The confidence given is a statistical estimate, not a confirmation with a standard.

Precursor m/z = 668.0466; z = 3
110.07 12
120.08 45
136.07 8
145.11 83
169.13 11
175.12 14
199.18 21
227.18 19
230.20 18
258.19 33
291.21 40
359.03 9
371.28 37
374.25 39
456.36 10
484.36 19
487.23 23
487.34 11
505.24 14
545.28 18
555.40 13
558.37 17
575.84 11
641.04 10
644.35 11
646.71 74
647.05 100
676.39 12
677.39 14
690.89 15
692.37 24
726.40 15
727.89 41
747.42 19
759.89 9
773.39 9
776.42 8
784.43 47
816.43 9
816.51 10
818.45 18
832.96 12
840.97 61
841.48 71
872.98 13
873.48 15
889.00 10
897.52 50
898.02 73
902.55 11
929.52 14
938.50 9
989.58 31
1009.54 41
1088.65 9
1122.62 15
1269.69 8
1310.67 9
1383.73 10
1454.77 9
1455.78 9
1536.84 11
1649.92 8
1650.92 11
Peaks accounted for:
- y1, 291.21
- y5, 773.39
- y12++, 759.89
- y13++, 816.43
- y14++, 872.98
- b1, 258.19
- b2, 371.28
- b3, 484.36
- b4, 555.40
- b6, 816.51
- y2-CH4SO, 374.25
- y3-CH4SO, 487.34
- y4-CH4SO, 558.37
- y7-CH4SO, 938.50
- y8-CH4SO, 1009.54
- y9-CH4SO, 1122.62
- y10-CH4SO, 1269.69
- y11-CH4SO, 1383.73
- y12-CH4SO, 1454.77
- y12-CH4SO++, 727.89
- y13-CH4SO++, 784.43
- y14-CH4SO++, 840.97
- a1, 230.20
- a3, 456.36
- precursor-CH4SO+++, 646.71
- immonium F, 120.08
- whole tag, 145.11
- precursor-CH4SO+++ M+1, 647.05
- y14-CH4SO++ M+1, 841.48
- y14++ M+1, 873.48
- y12-CH4SO M+1, 1455.78
Potential peptides:
1. [iTRAQ4plex]-ILLANFLAQTEALM[Oxidation]K[iTRAQ4plex] plus a sodium ion in place of a proton (+21.982 Da), site not determined [90%]

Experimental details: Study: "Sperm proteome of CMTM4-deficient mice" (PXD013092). Species: Mus musculus. Recorded for this sample: material: sperm; itraq mix: Cmtm4 knockout and wild type. Proteolysis: trypsin. Instrument: Q Exactive.